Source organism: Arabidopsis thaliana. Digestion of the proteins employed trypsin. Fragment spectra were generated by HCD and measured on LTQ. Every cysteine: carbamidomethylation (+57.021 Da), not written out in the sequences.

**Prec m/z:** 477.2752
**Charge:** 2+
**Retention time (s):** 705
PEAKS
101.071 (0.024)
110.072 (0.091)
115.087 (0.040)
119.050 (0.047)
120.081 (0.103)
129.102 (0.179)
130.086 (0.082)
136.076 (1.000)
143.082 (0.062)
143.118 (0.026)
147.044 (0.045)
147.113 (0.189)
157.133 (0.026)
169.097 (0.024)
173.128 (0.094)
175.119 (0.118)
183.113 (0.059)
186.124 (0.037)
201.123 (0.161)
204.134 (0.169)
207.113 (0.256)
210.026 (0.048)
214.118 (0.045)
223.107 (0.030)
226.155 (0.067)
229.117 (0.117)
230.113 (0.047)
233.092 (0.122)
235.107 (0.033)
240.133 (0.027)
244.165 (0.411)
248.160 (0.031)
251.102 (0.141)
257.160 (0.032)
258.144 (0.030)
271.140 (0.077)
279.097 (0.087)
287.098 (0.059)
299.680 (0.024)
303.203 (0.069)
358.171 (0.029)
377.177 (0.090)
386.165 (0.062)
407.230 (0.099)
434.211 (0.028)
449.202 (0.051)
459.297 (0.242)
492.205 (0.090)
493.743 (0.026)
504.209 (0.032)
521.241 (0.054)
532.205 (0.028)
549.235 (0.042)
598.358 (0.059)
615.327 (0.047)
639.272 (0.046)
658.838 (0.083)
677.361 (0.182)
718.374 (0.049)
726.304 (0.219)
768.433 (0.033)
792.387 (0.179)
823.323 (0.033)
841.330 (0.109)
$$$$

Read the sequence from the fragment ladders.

Charge 2+ and m/z 477.2752 put the neutral mass of the precursor at 952.536 Da.

y series, C-terminal end first, starting from the mass of water plus a proton (19.018):
y1 147.113: +128.095 = K
y2 244.165: +97.052 = P
y? 598.358: +354.193 = an open gap
MH+ - last y ion: 355.19 = an open gap

b series from the N-terminal end, starting value H+ (1.007):
b2 143.082: +142.075 = a gap consistent with A + A
b3 214.118: +71.036 = A

Across the two ladders, b 214.118 to the complement of y 598.358: 142.07 = a gap consistent with A + A

Putting the steps together: (142.075 Da)A(142.07 Da)(354.193 Da)PK. This is not a full sequence.

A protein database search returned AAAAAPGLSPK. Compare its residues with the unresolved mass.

AA accounts for the 142.075 gap (calc. 142.074).
AA accounts for the 142.07 gap (calc. 142.074).
PGLS accounts for the 354.193 gap (calc. 354.190).
Total: 952.534 Da calculated, 952.536 Da from the precursor.

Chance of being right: 99%
Peak assignments: y2 = 244.17; y1 = 147.11; y1-H2O = 129.10; y1-NH3 = 130.09; y2-H2O = 226.16; b2 = 143.08; y6 = 598.36; b3 = 214.12; a2 = 115.09; a3 = 186.12; y6++ = 299.68